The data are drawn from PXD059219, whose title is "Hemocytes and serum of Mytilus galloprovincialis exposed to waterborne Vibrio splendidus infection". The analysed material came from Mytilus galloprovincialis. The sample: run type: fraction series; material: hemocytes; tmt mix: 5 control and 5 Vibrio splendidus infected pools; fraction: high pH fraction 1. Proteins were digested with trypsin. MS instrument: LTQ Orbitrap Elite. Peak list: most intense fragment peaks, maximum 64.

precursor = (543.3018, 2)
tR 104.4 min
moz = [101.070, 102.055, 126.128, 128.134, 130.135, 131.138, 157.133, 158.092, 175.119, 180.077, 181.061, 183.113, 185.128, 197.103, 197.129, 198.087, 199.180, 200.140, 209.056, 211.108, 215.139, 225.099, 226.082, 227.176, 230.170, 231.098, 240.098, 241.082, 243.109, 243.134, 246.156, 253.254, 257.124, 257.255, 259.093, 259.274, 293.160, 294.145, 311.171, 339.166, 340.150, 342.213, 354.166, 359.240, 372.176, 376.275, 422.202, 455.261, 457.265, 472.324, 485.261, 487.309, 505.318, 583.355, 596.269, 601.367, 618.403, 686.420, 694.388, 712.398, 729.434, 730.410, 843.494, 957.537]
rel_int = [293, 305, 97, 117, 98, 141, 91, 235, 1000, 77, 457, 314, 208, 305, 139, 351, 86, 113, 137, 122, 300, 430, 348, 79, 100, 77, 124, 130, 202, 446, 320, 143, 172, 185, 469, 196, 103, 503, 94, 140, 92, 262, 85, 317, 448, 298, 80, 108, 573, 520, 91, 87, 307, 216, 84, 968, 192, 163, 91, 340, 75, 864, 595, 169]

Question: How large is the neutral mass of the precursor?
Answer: Result 1084.589 Da; calc: (m/z − 1.00728) × 2.

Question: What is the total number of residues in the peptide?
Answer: 9 residues in total.

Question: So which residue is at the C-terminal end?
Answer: Arginine [R].

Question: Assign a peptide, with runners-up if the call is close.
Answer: {"QNLEEILAR": 0.99}

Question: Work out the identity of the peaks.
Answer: {"175.12": "y1", "246.16": "y2", "359.24": "y3", "472.32": "y4", "601.37": "y5", "730.41": "y6", "843.49": "y7", "957.54": "y8", "243.11": "b2", "158.09": "y1-17", "342.21": "y3-17", "583.36": "y5-18", "712.40": "y6-18", "225.10": "b2-18", "226.08": "b2-17", "339.17": "b3-17", "596.27": "b5-18", "101.07": "a1", "157.13": "internal LA-28", "185.13": "internal LA", "199.18": "internal IL-28", "215.14": "internal LE-28", "227.18": "internal IL", "231.10": "internal EE-28", "241.08": "internal EE-18", "243.13": "internal LE", "259.09": "internal EE", "354.17": "internal LEE-18", "372.18": "internal LEE", "485.26": "internal LEEI", "102.06": "immonium E"}

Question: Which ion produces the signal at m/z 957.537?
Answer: m/z 957.537 is y8: the last 8 residues (NLEEILAR), charge 1+.

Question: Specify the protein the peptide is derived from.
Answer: PFL domain-containing protein (MGAL_10B084225, A0A8B6H7L8), residues 178 to 186.

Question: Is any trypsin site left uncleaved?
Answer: No missed cleavages.